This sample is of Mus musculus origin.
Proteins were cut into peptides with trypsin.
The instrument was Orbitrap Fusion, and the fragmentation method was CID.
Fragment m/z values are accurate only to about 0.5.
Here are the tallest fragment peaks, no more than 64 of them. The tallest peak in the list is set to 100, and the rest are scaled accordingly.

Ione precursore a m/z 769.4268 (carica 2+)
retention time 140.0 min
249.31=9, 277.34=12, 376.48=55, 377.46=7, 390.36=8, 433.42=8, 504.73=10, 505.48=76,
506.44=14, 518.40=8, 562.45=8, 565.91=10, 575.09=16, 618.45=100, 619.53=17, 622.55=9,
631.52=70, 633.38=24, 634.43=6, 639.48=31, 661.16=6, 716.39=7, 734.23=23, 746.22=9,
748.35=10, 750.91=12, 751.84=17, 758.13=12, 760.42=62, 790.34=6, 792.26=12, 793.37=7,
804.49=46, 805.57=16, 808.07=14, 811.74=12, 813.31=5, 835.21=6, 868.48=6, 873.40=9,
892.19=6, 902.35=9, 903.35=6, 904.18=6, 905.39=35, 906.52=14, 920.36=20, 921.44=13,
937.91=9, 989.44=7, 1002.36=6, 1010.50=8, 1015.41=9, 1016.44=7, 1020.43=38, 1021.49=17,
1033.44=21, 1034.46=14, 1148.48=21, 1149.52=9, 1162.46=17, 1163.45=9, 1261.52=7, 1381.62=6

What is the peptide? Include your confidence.
YLLQDTWLEK[+229.1629] (99%)

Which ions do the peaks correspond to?
- 618.45: y3
- 505.48: y2
- 631.52: y8(2+)
- 760.42: precursor-H2O(2+)
- 376.48: y1
- 804.49: y4
- 1020.43: y6
- 905.39: y5
- 633.38: b5
- 734.23: b6
- 1033.44: b8
- 1148.48: y7
- 920.36: b7
- 1021.49: y6 M+1
- 1162.46: b9
- 619.53: y3 M+1
- 805.57: y4 M+1
- 575.09: y7(2+)
- 906.52: y5 M+1
- 506.44: y2 M+1
- 1034.46: b8 M+1
- 921.44: b7 M+1
- 565.91: y7-H2O(2+)
- 1015.41: b8-H2O
- 902.35: b7-H2O
- 1163.45: b9 M+1
- 1149.52: y7 M+1
- 518.40: b4
- 390.36: b3
- 1261.52: y8
- 716.39: b6-H2O
- 377.46: y1 M+1
- 634.43: b5 M+1
- 1002.36: y6-H2O

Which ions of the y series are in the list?
y1, y2, y3, y4, y5, y6, y7 and y8.

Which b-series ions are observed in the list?
b3, b4, b5, b6, b7, b8 and b9.